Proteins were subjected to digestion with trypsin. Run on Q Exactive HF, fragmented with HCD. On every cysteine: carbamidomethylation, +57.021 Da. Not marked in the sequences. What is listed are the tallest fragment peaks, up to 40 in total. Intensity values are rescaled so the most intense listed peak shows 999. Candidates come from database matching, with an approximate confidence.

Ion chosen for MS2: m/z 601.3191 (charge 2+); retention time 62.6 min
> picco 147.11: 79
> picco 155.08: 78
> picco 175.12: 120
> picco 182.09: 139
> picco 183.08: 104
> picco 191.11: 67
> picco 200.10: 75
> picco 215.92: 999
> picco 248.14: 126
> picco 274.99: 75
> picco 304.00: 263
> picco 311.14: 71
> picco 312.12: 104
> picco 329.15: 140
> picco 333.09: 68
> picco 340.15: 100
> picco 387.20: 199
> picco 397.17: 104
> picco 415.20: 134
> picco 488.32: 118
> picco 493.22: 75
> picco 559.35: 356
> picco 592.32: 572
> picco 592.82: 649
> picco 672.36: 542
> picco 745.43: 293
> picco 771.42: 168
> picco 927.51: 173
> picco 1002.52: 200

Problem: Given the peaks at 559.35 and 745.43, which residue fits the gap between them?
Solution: The observed gap, 186.08, agrees with the residue mass of tryptophan (W), 186.08.

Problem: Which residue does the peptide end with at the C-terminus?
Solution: That is arginine (R).

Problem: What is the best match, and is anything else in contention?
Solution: QAEQWATLVR
How sure: 0.99

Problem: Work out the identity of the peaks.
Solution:
ion	m/z
y(1)	175.12
b(2)-H2O	182.09
b(2)-NH3	183.08
b(2)	200.10
b(3)-H2O	311.14
b(3)-NH3	312.12
b(3)	329.15
y(4)	488.32
y(5)	559.35
prec-H2O 2+	592.32
prec-NH3 2+	592.82
y(6)	745.43
y(8)	1002.52

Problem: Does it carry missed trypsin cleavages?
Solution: Zero missed sites.

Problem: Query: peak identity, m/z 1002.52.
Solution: m/z 1002.52: y(8), the last 8 residues (EQWATLVR), charge 1+.